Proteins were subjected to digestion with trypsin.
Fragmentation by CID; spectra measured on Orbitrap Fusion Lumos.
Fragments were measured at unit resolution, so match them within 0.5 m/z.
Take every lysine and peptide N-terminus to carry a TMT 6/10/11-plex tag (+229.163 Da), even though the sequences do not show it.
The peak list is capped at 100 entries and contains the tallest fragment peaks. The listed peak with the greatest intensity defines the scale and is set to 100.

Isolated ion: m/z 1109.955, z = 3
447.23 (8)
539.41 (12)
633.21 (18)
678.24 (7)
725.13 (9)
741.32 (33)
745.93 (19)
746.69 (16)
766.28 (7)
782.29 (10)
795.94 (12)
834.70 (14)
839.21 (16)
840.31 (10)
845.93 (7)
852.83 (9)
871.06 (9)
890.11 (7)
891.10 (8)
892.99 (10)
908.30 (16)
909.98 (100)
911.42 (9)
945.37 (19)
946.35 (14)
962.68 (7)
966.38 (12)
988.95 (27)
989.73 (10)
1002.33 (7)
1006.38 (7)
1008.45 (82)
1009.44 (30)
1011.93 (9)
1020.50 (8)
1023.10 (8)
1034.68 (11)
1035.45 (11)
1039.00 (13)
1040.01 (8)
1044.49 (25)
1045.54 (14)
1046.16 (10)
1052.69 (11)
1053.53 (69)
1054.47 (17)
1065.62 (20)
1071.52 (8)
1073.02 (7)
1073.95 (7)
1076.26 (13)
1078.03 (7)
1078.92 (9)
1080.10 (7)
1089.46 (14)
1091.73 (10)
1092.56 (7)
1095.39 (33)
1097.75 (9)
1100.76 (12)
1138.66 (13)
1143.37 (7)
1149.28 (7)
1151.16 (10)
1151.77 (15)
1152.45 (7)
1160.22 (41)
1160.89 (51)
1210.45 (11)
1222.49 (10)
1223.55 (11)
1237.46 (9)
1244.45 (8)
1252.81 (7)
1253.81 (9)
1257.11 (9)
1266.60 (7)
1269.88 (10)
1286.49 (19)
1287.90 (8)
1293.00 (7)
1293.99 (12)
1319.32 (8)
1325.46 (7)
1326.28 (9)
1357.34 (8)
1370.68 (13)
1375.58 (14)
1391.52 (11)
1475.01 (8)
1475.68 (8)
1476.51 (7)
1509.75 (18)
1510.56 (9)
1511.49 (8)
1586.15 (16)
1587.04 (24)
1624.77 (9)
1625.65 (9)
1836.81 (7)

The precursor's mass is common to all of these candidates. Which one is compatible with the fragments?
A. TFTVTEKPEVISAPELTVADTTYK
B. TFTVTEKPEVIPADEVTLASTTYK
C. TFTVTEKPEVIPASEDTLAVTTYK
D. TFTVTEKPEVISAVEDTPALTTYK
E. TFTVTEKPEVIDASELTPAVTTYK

The peptide is TFTVTEKPEVIDASELTPAVTTYK (E). The b and y ion matches total 18 for A, 15 for B, 20 for C, 18 for D and 26 for E.

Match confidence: 0.99
Peak assignments: y2 (539.41), b7++ (633.21), b4 (678.24), y4 (741.32), b10++ (795.94), b6 (908.30), b12++ (909.98), y6 (911.42), b14++ (988.95), y7 (1008.45), y7 iso1 (1009.44), y17-H2O++ (1023.10), b15-H2O++ (1044.49), b15++ (1053.53), b17-H2O++ (1151.77), b17++ (1160.89), y18++ (1210.45), y9 (1222.49), b19++ (1244.45), b20++ (1293.99), y20++ (1325.46), y21++ (1375.58), y12 (1509.75), y12 iso1 (1510.56), y13 (1624.77), y13 iso1 (1625.65), y15 (1836.81)